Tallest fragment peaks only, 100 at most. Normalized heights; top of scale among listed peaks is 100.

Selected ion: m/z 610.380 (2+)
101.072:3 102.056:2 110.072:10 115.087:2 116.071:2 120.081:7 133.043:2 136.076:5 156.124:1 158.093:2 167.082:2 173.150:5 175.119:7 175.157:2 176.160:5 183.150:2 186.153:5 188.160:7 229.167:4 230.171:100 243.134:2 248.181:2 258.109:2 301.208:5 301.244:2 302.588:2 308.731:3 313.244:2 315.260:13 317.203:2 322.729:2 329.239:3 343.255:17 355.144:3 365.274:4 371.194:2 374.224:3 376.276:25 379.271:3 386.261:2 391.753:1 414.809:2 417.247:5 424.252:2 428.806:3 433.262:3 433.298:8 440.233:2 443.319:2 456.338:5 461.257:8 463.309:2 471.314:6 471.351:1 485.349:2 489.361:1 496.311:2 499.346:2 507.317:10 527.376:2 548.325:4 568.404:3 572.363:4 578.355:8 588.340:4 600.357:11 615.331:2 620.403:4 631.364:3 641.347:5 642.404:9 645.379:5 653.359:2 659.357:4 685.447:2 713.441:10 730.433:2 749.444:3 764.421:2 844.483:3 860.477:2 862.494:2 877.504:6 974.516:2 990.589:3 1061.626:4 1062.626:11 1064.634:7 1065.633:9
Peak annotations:
ion	m/z
y1	376.276
y2	507.317
y3	578.355
y5	764.421
y6	877.504
b1	343.255
b2	456.338
b3	527.376
b4	642.404
b5	713.441
b6	844.483
y6-NH3	860.477
a1	315.260
a5	685.447
internal-ADA	258.109
internal-LADA	371.194
intact tag	230.171
ID: [TMT6plex]-LLADAMK[TMT6plex] (confidence 0.98)
Modifications: a TMT 6/10/11-plex tag on the N-terminus and a TMT 6/10/11-plex tag on K7
Share of listed intensity explained: 46%
Bond coverage: 6 of 6
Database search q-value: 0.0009
Organism: Mus musculus
Measured neutral mass: 1218.745 Da
Order taken from the database: none

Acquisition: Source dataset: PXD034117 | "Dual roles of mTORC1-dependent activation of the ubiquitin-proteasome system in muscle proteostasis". The specimen is from Mus musculus. The sample: material: skeletal muscle. Protein cleavage by trypsin. The mass spectrometer was Q Exactive HF.